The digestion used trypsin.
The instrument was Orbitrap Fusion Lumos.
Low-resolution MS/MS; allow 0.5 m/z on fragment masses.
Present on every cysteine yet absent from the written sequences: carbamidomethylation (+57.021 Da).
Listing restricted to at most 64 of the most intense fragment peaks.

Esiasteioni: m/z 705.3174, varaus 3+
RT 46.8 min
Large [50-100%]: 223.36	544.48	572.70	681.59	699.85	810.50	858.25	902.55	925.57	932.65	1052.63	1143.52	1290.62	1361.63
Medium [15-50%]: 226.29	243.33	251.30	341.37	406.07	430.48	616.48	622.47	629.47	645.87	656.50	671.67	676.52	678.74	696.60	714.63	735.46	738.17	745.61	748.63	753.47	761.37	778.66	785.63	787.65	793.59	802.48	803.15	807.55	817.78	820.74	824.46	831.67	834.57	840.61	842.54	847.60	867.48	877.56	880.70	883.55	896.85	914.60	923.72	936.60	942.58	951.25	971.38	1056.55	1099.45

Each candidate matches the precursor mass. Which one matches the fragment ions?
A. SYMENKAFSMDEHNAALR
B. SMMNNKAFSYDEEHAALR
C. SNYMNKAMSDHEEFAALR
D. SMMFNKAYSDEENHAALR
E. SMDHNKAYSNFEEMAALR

A (SYMENKAFSMDEHNAALR). The number of matched b and y ions is 22 for A, 3 for B, 4 for C, 6 for D and 2 for E.

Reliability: very strong
Ions assigned: 223.36 is a2 | 251.30 is b2 | 341.37 is y3-H2O or y6 2+ | 406.07 is y7 2+ | 430.48 is y4 | 544.48 is y5 | 572.70 is y10 2+ | 645.87 is y11 2+ | 676.52 is y17 3+ | 681.59 is y6 or y12 2+ | 735.46 is b6-H2O | 745.61 is y13 2+ | 753.47 is b6 | 802.48 is y14 2+ | 807.55 is b7-NH3 | 810.50 is y7 | 824.46 is b7 | 925.57 is y8 | 932.65 is y16 2+ | 971.38 is b8 | 1056.55 is y9 | 1143.52 is y10 | 1290.62 is y11 | 1361.63 is y12